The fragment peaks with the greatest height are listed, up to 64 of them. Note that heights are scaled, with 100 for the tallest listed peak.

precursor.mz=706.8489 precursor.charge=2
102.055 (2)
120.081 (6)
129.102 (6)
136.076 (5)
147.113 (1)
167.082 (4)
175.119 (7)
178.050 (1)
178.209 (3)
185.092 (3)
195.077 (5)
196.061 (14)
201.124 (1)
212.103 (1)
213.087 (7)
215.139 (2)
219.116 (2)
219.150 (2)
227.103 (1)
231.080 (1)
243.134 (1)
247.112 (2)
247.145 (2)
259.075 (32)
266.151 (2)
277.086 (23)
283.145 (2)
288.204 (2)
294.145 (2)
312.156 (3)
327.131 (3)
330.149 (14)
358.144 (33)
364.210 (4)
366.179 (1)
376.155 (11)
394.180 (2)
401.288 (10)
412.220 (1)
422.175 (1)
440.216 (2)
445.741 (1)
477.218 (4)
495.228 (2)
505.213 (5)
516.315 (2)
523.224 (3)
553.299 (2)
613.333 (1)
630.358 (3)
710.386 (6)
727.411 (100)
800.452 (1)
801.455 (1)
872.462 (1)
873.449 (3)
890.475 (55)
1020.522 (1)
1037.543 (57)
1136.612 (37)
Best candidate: EM[Oxidation]VFYPNDLLR (99%)
Modified residues: oxidation on M2
Mass error: +1.9 ppm
Matched intensity: 85%
Neutral mass: 1411.683 Da
Order taken from the database: E1-M2
Annotation: y_6+ (727.411), y_8+ (1037.543), y_7+ (890.475), y_9+ (1136.612), b_3-H2O+ (358.144), b_2-H2O+ (259.075), b_2+ (277.086), b_3+ (376.155), y_3+ (401.288), y_1+ (175.119), b_2-CH4SO+ (213.087), Imm-F (120.081), y_6-NH3+ (710.386), b_4-H2O+ (505.213), Imm-Y (136.076), y_6++ (364.210), y_5+ (630.358), PND internal (327.131), b_3-CH4SO+ (312.156), y_7-NH3+ (873.449), b_4+ (523.224), VF-CO internal (219.150), PNDL internal (440.216), a_1+ (102.055), PNDLL internal (553.299), M[Oxidation]VF internal (394.180), y_4+ (516.315), M[Oxidation]V-CO internal (219.116), VF internal (247.145), a_4+ (495.228), M[Oxidation]V internal (247.112), y_2+ (288.204), y_7++ (445.741), y_8-NH3+ (1020.522), y_5-NH3+ (613.333), PN internal (212.103), y_7-H2O+ (872.462)

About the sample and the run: Biological source: Borreliella burgdorferi. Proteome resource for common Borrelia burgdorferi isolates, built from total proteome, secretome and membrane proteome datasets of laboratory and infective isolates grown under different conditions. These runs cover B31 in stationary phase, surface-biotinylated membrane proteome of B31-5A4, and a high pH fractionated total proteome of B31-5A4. Sample conditions: run type: fraction series; strain: B31-5A4; extract: total proteome, high pH reversed-phase fractionation; fraction: fraction 2.